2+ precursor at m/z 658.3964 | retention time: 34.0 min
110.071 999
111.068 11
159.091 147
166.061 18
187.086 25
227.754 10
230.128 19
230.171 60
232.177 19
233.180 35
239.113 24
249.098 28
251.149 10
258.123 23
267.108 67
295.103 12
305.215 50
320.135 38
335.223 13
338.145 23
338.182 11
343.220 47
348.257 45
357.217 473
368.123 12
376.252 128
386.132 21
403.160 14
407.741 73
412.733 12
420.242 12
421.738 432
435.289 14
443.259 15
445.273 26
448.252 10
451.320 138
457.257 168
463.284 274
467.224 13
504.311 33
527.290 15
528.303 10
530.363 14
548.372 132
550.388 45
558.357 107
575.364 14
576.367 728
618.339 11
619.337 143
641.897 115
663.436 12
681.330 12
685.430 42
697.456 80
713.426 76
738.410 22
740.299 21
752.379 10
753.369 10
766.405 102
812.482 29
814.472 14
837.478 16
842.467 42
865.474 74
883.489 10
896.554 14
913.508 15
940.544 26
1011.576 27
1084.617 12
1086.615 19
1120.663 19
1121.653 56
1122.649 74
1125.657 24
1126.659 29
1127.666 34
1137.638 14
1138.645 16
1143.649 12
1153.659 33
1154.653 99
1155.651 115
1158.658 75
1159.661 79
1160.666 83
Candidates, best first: {"[TMTpro]-ASMASLK[TMTpro]": "unlikely", "[TMTpro]-AAYTGPK[TMTpro]": "unlikely", "[TMTpro]-AAGEPIK[TMTpro], carrying a sodium ion in place of a proton (+21.982 Da) at an undetermined site": "unlikely"}
The evidence is split between these peptides.
Measured neutral mass: 1314.778 Da
Annotated peaks under the best match: 451.320 [y1 +K[TMTpro]]; 940.544 [y6]; 376.252 [b1 +[TMTpro]-A]; 463.284 [b2 +S]; 865.474 [b6]; 445.273 [b2-H2O]; 348.257 [a1]; 435.289 [a2]; 837.478 [a6]; 305.215 [cleaved tag]

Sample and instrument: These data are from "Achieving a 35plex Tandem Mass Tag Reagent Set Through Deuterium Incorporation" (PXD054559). Sample source (organism): Homo sapiens. Recorded for this sample: material: cells. The peptides come from proteins digested with trypsin. MS/MS fragmentation: HCD.